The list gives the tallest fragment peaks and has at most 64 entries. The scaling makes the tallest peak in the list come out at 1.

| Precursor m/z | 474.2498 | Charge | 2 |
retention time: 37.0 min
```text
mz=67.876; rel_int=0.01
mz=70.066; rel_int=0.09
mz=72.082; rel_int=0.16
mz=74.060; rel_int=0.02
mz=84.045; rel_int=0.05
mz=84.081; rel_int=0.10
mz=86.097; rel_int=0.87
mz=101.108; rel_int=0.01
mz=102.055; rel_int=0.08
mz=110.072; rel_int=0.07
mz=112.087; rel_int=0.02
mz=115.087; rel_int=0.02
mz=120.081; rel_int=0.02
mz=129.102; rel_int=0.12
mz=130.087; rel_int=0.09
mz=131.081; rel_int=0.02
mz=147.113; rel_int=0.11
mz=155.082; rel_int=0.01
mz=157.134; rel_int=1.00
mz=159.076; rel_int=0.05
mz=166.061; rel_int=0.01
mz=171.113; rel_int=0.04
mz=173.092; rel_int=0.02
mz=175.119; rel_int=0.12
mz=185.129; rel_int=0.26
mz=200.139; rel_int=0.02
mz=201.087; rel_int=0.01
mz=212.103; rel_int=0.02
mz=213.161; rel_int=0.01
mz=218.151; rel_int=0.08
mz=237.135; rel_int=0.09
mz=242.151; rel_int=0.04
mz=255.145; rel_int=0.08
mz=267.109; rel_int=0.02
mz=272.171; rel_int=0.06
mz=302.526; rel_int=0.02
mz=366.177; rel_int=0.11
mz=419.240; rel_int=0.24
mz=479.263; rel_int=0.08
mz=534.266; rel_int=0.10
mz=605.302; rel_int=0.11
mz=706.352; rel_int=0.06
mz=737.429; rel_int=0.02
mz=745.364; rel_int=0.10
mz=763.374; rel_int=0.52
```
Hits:
1. ALGTADFPR [firm, 99%]
Elemental formula: C42H66N12O13
Calculated monoisotopic mass: 946.4872 Da
Mass error: -2.3 ppm
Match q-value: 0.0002
Measured neutral mass: 946.485 Da
Assignments: 70.066: imm P; 74.060: imm T; 86.097: imm L/I; 112.087: imm R-NH3; 120.081: imm F; 131.081: int. GT-CO; 155.082: int. TA-H2O; 157.134: a2; 159.076: int. GT; 171.113: int. LG; 173.092: int. TA; 175.119: y1; 185.129: b2; 242.151: b3; 255.145: y2-NH3; 272.171: y2; 419.240: y3; 534.266: y4; 605.302: y5; 706.352: y6; 745.364: y7-H2O; 763.374: y7

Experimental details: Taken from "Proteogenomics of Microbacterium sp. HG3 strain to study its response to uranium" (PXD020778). Organism: Microbacterium sp. Experimental condition: strain: HG3. Proteins were subjected to digestion with trypsin. Spectrometer: Q Exactive HF.